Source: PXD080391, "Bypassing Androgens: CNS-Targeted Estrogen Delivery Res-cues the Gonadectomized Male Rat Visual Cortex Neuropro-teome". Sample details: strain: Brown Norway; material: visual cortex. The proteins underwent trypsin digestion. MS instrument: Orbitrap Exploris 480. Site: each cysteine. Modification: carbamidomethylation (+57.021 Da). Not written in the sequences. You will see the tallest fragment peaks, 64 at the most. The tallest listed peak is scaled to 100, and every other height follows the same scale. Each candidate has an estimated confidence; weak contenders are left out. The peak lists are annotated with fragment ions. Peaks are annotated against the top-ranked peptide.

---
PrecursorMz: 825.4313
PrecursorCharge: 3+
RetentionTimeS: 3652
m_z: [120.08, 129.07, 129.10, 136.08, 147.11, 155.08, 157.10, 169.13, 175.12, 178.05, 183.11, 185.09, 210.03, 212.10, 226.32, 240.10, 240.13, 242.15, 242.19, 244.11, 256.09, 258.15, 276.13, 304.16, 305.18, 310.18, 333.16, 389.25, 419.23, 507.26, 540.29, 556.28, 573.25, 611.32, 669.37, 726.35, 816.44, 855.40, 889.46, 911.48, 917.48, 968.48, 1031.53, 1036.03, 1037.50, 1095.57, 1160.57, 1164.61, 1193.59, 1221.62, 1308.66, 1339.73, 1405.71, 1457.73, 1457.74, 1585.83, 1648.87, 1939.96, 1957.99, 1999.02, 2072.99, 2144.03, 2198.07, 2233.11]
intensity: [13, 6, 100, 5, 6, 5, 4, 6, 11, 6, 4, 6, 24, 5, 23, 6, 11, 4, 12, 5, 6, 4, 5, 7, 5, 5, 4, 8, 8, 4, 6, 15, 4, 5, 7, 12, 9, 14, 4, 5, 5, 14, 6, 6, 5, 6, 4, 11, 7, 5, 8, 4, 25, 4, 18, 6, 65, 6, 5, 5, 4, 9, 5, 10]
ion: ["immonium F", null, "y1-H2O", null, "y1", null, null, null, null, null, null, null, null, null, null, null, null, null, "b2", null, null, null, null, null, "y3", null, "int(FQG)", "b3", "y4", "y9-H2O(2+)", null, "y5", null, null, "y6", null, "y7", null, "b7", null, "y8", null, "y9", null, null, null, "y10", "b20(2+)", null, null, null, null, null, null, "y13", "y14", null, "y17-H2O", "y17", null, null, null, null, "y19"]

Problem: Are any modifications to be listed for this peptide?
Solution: The answer is no.

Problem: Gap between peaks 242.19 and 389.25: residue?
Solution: The separation is 147.06, consistent with phenylalanine (F) at residue mass 147.07.

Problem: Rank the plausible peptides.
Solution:
1. LKFQGWEKPSLENTFIHNTGK [99%]

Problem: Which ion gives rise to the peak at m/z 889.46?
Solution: Ion: b7. m/z: 889.46. Corresponds to the first 7 residues (LKFQGWE), charge 1+.